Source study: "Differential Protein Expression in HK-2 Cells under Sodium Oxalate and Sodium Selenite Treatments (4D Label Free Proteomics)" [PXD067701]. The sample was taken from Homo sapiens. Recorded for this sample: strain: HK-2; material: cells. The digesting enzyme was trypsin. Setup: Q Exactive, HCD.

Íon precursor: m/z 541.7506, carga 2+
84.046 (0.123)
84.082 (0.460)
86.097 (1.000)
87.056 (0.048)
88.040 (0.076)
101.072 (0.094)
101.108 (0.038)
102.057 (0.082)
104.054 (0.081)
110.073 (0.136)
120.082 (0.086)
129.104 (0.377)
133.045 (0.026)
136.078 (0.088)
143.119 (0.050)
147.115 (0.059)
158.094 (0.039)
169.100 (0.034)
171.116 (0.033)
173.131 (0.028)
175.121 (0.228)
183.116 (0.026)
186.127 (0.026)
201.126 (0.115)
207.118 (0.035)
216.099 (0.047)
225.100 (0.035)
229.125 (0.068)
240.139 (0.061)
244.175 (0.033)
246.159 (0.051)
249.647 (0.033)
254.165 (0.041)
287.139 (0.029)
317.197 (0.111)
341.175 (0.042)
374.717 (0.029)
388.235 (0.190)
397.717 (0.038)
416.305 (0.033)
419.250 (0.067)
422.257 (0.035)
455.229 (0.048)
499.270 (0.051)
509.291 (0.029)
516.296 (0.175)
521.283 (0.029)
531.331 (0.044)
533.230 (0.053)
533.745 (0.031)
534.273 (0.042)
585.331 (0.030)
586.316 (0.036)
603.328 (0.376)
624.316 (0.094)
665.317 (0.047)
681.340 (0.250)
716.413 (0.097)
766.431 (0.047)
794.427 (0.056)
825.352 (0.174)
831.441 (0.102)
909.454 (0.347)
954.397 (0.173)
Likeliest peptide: KEC[+57.0215]MDMLR
Confidence in the match: 95%
Mods: carbamidomethylation on C3; Molecular formula: C42H75N13O14S3; Calculated monoisotopic mass: 1081.4719 Da; Share of listed intensity explained: 42%; Bond coverage: 6 of 7; Species: Homo sapiens; Peptide ends: one end was not made by the enzyme
Explained peaks: y1+ = 175.121, y3+ = 419.250, y4+ = 534.273, y5+ = 665.317, y6+ = 825.352, y7+ = 954.397, y1-NH3+ = 158.094, b2-H2O+ = 240.139, a1+ = 101.108, prec-NH3++ = 533.230, imm(E-H2O) = 84.046, imm(K-NH3) = 84.082, imm(L/I) = 86.097, imm(D) = 88.040, imm(E) = 102.057, imm(M) = 104.054, imm(C(cam)) = 133.045